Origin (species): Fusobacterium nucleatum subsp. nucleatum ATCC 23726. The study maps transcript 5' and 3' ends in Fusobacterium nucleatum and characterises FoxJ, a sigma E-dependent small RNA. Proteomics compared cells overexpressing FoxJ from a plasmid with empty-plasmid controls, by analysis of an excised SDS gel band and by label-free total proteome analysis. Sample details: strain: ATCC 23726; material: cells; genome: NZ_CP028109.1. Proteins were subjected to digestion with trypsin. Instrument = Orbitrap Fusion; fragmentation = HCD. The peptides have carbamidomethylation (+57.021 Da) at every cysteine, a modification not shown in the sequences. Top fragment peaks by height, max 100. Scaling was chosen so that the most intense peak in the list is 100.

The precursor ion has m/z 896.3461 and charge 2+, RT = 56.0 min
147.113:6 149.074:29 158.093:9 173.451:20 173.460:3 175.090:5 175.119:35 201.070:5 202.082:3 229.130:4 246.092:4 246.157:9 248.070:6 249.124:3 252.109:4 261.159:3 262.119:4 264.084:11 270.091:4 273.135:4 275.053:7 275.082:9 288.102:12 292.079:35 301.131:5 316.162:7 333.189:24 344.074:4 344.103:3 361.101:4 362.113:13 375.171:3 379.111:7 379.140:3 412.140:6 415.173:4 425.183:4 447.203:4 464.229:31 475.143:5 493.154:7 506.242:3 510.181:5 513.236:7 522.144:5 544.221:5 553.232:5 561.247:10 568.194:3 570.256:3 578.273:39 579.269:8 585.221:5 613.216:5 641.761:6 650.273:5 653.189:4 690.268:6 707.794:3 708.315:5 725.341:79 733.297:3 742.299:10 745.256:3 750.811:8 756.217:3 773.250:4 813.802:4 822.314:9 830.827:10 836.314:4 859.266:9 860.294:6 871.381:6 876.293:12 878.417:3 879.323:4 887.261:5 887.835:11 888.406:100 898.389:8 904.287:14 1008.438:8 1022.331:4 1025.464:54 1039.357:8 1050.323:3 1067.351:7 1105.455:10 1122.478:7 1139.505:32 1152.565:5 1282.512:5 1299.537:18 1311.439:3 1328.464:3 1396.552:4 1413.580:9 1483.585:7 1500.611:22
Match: MCSNCNHYFNMSAR
Certainty: 99%
Other candidates: none in contention
Chemical formula: C71H106N24O23S4
Monoisotopic mass: 1790.6746 Da
Intensity explained: 78%
Cleavages seen: 13 of 13
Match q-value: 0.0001
Taxon: Fusobacterium nucleatum
Fragment ions: y1-NH3 (158.093) | y1 (175.119) | internal SN (202.082) | y2-NH3 (229.130) | internal NM (246.092) | y2 (246.157) | internal CS (248.070) | internal NH (252.109) | internal FN (262.119) | a2 (264.084) | internal HY-CO (273.135) | internal NC (275.082) | b2 (292.079) | internal HY (301.131) | y3-NH3 (316.162) | y3 (333.189) | internal CSN-H2O (344.103) | b3-H2O (361.101) | internal CSN (362.113) | b3 (379.111) | internal CNH (412.140) | internal NHY (415.173) | internal YFN (425.183) | y4-NH3 (447.203) | y4 (464.229) | b4-H2O (475.143) | b4 (493.154) | y8++ (513.236) | internal CSNC (522.144) | y5-NH3 (561.247) | y9++ (570.256) | y5 (578.273) | y10-NH3++ (641.761) | y10++ (650.273) | b5 (653.189) | y6-NH3 (708.315) | y6 (725.341) | y12-NH3++ (742.299) | y12++ (750.811) | y13-NH3++ (822.314) | y13++ (830.827) | y7-NH3 (871.381) | a7 (876.293) | b7-NH3 (887.261) | p-NH3++ (887.835) | y7 (888.406) | b7 (904.287) | y8-NH3 (1008.438) | y8 (1025.464) | a8 (1039.357) | b8-NH3 (1050.323) | b8 (1067.351) | y9-NH3 (1122.478) | y9 (1139.505) | y10-NH3 (1282.512) | y10 (1299.537) | b10-NH3 (1311.439) | b10 (1328.464) | y11-NH3 (1396.552) | y11 (1413.580) | y12-NH3 (1483.585) | y12 (1500.611)